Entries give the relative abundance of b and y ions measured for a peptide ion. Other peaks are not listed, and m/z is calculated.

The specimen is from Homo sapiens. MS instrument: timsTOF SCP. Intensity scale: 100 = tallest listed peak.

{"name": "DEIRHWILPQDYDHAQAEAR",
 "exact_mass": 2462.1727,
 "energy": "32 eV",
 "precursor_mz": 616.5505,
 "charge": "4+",
 "mass": [246.1561, 375.1987, 419.2037, 449.2123, 475.7458, 514.2620, 532.2878, 574.2944, 645.3315, 651.3209, 700.8131, 757.3552, 782.3904, 837.4002, 897.4173, 950.4843],
 "i": [59, 25, 100, 65, 67, 74, 53, 53, 46, 48, 48, 37, 40, 33, 5, 25],
 "ann": ["y2", "y3", "b6++", "y8++", "b7++", "b4", "b8++", "y5", "y6", "b5", "y12++", "y13++", "y7", "b6", "y8", "b7"]}

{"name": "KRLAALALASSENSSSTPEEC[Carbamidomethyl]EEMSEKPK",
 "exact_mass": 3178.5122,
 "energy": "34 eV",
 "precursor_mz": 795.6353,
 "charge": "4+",
 "mass": [419.2871, 454.8056, 489.2340, 501.3031, 541.8376, 606.3589, 653.4457, 663.3804, 724.4828, 797.3422, 837.5669, 884.3742, 984.9117, 1049.4330, 1171.9835, 1680.7091],
 "i": [74, 83, 85, 100, 28, 86, 60, 68, 86, 69, 77, 63, 60, 58, 73, 7],
 "ann": ["b8++", "b9++", "y8++", "y4", "b11++", "b12++", "b6", "b13++", "b7", "y13++", "b8", "y15++", "y17++", "y18++", "y21++", "y14"]}

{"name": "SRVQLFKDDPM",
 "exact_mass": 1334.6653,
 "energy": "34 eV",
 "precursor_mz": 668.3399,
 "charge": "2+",
 "mass": [247.1111, 362.1380, 471.2674, 477.1650, 584.3515, 605.2599, 731.4199, 752.3284, 859.5148, 974.5418, 1089.5687],
 "i": [98, 55, 89, 75, 100, 67, 60, 31, 45, 52, 84],
 "ann": ["y2", "y3", "b4", "y4", "b5", "y5", "b6", "y6", "b7", "b8", "b9"]}

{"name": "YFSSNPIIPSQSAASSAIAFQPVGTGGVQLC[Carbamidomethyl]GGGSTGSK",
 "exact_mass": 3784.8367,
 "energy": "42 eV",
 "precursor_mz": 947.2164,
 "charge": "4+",
 "mass": [291.1663, 398.1711, 405.6742, 462.2162, 526.2455, 599.2460, 650.3104, 711.8357, 809.3828, 809.8963, 810.3411, 873.9256, 922.4669, 923.4251, 947.4598, 982.9784, 1039.5204, 1197.5896, 1264.5950],
 "i": [46, 75, 100, 47, 49, 34, 32, 12, 33, 32, 29, 36, 18, 49, 27, 39, 19, 11, 37],
 "ann": ["y3", "b3", "y9++", "y10++", "y11++", "b5", "y8", "y16++", "b7", "y18++", "y9", "y19++", "b8", "y10", "y20++", "y21++", "y22++", "y26++", "y14"]}

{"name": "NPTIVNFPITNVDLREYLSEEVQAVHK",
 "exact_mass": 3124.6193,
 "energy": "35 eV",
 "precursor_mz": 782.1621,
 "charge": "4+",
 "mass": [341.2057, 454.2773, 513.7643, 582.3358, 639.3461, 681.4042, 786.4145, 908.4654, 939.4894, 1026.5215, 1170.6133],
 "i": [100, 48, 79, 37, 45, 77, 46, 66, 66, 46, 68],
 "ann": ["y6++", "y4", "y9++", "y5", "b6", "y6", "b7", "y15++", "y8", "y9", "y20++"]}

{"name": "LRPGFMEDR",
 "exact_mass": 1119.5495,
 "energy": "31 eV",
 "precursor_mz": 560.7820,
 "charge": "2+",
 "mass": [290.1459, 571.3351, 702.3755, 754.3188, 831.4182, 851.3716, 946.4451],
 "i": [76, 47, 19, 43, 26, 100, 48],
 "ann": ["y2", "b5", "b6", "y6", "b7", "y7", "b8"]}

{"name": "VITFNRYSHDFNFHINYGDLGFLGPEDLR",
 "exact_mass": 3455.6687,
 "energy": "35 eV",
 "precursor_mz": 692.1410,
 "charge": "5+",
 "mass": [288.2030, 315.1663, 532.2725, 558.8060, 575.3188, 617.3042, 629.3253, 686.3468, 799.4308, 821.3940, 889.9235, 1171.0428],
 "i": [44, 100, 66, 82, 47, 61, 57, 61, 36, 35, 81, 47],
 "ann": ["y2", "y5++", "y4", "y10++", "b5", "b10++", "y5", "y6", "y7", "b13++", "b14++", "b19++"]}

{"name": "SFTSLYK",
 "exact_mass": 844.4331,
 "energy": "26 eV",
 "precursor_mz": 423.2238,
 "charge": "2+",
 "mass": [235.1077, 310.1761, 423.1874, 423.2602, 510.2922, 611.3399],
 "i": [96, 66, 100, 83, 78, 44],
 "ann": ["b2", "y2", "b4", "y3", "y4", "y5"]}

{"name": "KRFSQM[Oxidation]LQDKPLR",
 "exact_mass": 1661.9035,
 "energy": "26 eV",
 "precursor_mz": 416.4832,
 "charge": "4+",
 "mass": [193.1315, 288.2030, 378.7218, 385.2558, 397.7025, 435.2638, 454.2446, 508.7815, 513.3508, 518.2739, 519.3038, 628.3777, 647.3624, 756.4363, 869.5203],
 "i": [47, 26, 50, 100, 40, 44, 35, 37, 22, 26, 29, 23, 15, 23, 20],
 "ann": ["y3++", "y2", "y6++", "y3", "b6++", "y7++", "b7++", "y8++", "y4", "b8++", "b4", "y5", "b5", "y6", "y7"]}